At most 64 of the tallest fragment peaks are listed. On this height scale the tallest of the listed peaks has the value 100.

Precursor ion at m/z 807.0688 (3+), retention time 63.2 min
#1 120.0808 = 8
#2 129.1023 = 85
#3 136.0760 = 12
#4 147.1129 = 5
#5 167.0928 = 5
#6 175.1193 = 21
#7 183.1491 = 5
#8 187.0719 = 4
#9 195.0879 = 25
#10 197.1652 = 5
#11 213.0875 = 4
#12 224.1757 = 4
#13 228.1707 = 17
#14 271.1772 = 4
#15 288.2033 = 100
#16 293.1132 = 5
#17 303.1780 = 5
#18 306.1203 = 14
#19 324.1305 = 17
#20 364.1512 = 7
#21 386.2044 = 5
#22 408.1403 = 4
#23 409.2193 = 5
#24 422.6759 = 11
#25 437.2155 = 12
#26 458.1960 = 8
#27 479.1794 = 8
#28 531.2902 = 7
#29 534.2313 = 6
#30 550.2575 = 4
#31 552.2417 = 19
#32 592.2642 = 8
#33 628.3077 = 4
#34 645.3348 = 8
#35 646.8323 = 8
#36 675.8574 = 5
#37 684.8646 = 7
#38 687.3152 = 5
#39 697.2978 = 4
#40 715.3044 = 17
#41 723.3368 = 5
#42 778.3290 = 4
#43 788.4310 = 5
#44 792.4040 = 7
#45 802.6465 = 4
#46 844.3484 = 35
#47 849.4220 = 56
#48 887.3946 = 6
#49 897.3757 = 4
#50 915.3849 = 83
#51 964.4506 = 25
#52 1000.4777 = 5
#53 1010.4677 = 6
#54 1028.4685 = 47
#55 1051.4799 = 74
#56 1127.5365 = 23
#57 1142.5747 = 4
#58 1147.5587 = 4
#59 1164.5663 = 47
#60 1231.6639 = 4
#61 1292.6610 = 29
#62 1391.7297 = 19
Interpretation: HGEIDYEAIVKLSDGFNGADLR 99%
Molecular formula: C106H163N29O36 | Theoretical neutral mass: 2418.1816 Da | Matched intensity: 85% | Backbone bonds with an ion: 18 of 21 | Organism: Homo sapiens | Stretches of unproven order: H1-G2, G18-D20
Fragment ions: 175.1193 = y1, 288.2033 = y2, 531.2902 = y5, 645.3348 = y6, 792.4040 = y7, 849.4220 = y8, 964.4506 = y9, 1051.4799 = y10, 1164.5663 = y11, 1292.6610 = y12, 646.8323 = y12²⁺, 1391.7297 = y13, 788.4310 = y15²⁺, 195.0879 = b2, 324.1305 = b3, 437.2155 = b4, 552.2417 = b5, 715.3044 = b6, 844.3484 = b7, 422.6759 = b7²⁺, 915.3849 = b8, 458.1960 = b8²⁺, 1028.4685 = b9, 1127.5365 = b10, 684.8646 = b12²⁺, 271.1772 = y2-NH3, 386.2044 = y3-NH3, 306.1203 = b3-H2O, 534.2313 = b5-H2O, 697.2978 = b6-H2O, 897.3757 = b8-H2O, 1010.4677 = b9-H2O, 675.8574 = b12-H2O²⁺, 1000.4777 = b19-NH3²⁺, 167.0928 = a2, 409.2193 = a4, 687.3152 = a6, 887.3946 = a8, 187.0719 = int(GE), 228.1707 = int(VK), 293.1132 = int(YE), 364.1512 = int(YEA), 408.1403 = int(DYE), 479.1794 = int(DYEA), 120.0808 = immonium F, 136.0760 = immonium Y

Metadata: Biological source: Homo sapiens. Experimental condition: clinical group: histologically normal; time: fetal; material: ovary; extract: basic reversed-phase peptide fractionation; method: basic reversed-phase fractionation, LTQ Orbitrap Elite; fraction: 19. Proteolysis was carried out with trypsin. The method of fragmentation was HCD.